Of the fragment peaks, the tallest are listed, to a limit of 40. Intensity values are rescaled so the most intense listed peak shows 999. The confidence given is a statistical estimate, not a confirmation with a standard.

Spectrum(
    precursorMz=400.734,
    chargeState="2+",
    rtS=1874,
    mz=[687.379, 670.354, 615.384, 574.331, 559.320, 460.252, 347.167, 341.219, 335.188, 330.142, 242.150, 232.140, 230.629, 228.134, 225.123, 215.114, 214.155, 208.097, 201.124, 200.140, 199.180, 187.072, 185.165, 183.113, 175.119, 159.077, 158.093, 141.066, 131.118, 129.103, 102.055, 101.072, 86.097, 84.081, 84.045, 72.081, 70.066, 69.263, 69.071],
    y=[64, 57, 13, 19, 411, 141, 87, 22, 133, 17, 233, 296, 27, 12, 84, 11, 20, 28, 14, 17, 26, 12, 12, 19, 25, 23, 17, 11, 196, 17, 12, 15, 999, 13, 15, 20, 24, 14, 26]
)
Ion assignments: 175.119 y1+ +R | 232.140 y2+ +G | 347.167 y3+ +D | 460.252 y4+ +I | 230.629 y4++ | 559.320 y5+ +V | 687.379 y6+ +Q | 242.150 b2+ +IQ | 341.219 b3+ +V | 158.093 y1-NH3+ | 215.114 y2-NH3+ | 330.142 y3-NH3+ | 670.354 y6-NH3+ | 335.188 y6-H2O++ | 225.123 b2-NH3+ | 214.155 a2+ | 200.140 internal-QV-CO | 228.134 internal-QV | 72.081 imm V | 84.045 imm Q-NH3 | 86.097 imm L/I | 101.072 imm Q
Proposed sequence: IQVIDGR
ID confidence: near certain
Mods: none; Backbone bonds with an ion: 6 of 6; Source protein: Signal peptidase I (lepB, A0A3G8MBE4); Order not shown by the fragments: none

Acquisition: The sample is from Methylocystis hydrogenophila. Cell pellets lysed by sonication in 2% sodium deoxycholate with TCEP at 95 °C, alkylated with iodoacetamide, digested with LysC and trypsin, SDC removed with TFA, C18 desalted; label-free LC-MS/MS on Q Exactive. The peptides result from digestion with trypsin. Spectrometer: Q Exactive.